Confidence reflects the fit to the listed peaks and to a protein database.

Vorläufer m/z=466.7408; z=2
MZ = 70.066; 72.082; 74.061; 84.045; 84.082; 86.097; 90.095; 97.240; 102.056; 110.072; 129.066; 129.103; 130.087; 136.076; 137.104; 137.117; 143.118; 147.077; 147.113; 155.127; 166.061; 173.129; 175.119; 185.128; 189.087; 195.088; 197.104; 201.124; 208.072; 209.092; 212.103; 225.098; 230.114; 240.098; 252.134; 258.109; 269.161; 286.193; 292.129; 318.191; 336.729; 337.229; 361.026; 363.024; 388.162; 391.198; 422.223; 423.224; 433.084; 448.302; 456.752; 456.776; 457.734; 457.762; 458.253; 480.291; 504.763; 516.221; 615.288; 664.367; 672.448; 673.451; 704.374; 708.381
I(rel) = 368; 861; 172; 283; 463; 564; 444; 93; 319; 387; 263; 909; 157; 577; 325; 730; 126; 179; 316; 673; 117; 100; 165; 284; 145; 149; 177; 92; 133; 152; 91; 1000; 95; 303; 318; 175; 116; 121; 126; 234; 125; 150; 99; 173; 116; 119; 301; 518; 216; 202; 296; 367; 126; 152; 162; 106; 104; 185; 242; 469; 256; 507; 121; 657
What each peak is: 155.127 is y1, 318.191 is y2, 708.381 is y5, 423.224 is y6^2+, 225.098 is b2, 388.162 is b3, 516.221 is b4, 615.288 is b5, 137.117 is y1-H2O, 197.104 is a2, 457.734 is p-H2O^2+, 391.198 is int YQV, 72.082 is immonium V, 84.045 is immonium Q-NH3, 110.072 is immonium H, 136.076 is immonium Y
Peptide call: SHYQVYK[+8.0142]
Certainty: 99%
Modified residues: a heavy SILAC label on K7
Chemical formula: C37[13C]6H61N9[15N]2O12
Calculated mass: 931.4643 Da
Error: +2.9 ppm
Intensity explained: 38%
Observed mass: 931.467 Da

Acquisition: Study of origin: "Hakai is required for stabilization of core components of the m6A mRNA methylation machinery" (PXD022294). Species of origin: Drosophila melanogaster. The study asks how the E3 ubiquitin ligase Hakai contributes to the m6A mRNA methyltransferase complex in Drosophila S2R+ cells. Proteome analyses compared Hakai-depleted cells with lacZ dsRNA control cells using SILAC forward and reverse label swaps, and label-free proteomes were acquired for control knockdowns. S2R+ cells depleted by dsRNA over 6 days, MG132 for 6 h before RIPA lysis; SILAC heavy/light lysates mixed 1:1, in-gel trypsin digestion, C18 StageTips; LC-MS/MS on Q Exactive Plus, MaxQuant quantification. Digested with trypsin. MS2 spectra: HCD, acquired on Q Exactive Plus.